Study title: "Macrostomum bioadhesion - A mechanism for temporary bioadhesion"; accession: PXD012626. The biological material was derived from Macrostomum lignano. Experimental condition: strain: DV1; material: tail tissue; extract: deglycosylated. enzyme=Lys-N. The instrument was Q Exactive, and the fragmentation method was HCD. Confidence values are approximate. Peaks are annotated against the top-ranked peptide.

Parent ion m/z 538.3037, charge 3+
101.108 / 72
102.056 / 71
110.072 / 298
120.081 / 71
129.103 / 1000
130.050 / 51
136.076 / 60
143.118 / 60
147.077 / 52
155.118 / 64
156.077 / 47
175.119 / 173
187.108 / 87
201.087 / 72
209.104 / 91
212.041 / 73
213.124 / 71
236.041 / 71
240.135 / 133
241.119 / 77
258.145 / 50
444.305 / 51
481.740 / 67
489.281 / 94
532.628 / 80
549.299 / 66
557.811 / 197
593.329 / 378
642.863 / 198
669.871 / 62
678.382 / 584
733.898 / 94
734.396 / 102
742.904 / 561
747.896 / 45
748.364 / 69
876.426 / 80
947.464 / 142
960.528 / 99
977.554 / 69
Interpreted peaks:
101.108 a1
102.056 E immonium
110.072 H immonium
120.081 F immonium
175.119 y1
201.087 int EA
209.104 int AH
240.135 b2-H2O
241.119 b2-NH3
258.145 b2
444.305 y3
489.281 y8++
532.628 p-NH3+++
549.299 y9-NH3++
557.811 y9++
593.329 y10++
642.863 y11++
669.871 y12-NH3++
678.382 y12++
733.898 y13-H2O++
734.396 y13-NH3++
742.904 y13++
960.528 y8-NH3
977.554 y8
What it could be:
  KEAVAHSAFVERLR | high, 99%
Precursor neutral mass: 1611.889 Da | Residues whose order the peaks leave open: S7-E11, R12-L13